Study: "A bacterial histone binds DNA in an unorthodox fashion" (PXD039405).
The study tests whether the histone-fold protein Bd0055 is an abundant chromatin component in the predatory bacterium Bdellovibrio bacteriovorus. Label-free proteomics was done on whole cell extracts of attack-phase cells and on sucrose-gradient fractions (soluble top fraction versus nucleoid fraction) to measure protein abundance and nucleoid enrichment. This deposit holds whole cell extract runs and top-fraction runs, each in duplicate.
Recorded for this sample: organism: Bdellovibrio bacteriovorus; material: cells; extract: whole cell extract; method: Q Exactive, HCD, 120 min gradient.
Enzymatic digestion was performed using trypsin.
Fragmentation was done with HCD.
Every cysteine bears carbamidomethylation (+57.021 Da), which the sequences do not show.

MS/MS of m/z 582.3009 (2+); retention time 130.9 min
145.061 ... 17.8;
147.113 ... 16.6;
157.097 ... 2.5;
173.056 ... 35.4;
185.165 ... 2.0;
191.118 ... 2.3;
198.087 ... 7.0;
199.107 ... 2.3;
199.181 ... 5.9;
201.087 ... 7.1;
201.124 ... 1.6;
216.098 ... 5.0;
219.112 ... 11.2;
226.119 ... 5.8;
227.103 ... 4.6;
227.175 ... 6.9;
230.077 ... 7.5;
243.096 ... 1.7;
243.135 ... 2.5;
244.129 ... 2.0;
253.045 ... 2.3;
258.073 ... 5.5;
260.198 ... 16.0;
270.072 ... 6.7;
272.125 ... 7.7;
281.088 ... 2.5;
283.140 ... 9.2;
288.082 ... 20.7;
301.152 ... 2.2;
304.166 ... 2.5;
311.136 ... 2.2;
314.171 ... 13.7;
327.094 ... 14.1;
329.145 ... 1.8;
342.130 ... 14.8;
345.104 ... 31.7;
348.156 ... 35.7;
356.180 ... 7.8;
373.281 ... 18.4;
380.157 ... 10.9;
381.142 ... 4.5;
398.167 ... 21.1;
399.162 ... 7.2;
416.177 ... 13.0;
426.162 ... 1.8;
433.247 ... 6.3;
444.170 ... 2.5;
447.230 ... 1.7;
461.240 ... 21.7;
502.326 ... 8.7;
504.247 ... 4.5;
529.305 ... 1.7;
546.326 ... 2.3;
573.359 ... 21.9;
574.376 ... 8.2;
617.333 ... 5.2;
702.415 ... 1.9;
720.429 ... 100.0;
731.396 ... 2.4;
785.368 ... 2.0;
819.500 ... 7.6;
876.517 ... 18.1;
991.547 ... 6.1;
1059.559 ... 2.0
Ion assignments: y1 (147.113), y2 (260.198), y3 (373.281), y4 (502.326), y5 (573.359), y6 (720.429), y7 (819.500), y8 (876.517), y9 (991.547), b2 (173.056), b3 (288.082), b4 (345.104), b5 (444.170), y6-H2O (702.415), b3-H2O (270.072), b4-H2O (327.094), b5-H2O (426.162), a2 (145.061), a5 (416.177), internal GV (157.097), internal FA-CO (191.118), internal LL-CO (199.181), internal AE (201.087), internal FA (219.112), internal LL (227.175), internal GDG (230.077), internal EL (243.135), internal DGV (272.125), internal GVF (304.166), internal AEL (314.171), internal GDGV (329.145), internal FAE (348.156), internal FAEL (461.240)
Top hit: DGDGVFAELLK
Match probability: 0.99
Other contenders: nothing close
Modifications: none
Calculated monoisotopic mass: 1162.5870 Da
Matched intensity: 75%
Backbone bonds with an ion: 9 of 10
Measured neutral mass: 1162.587 Da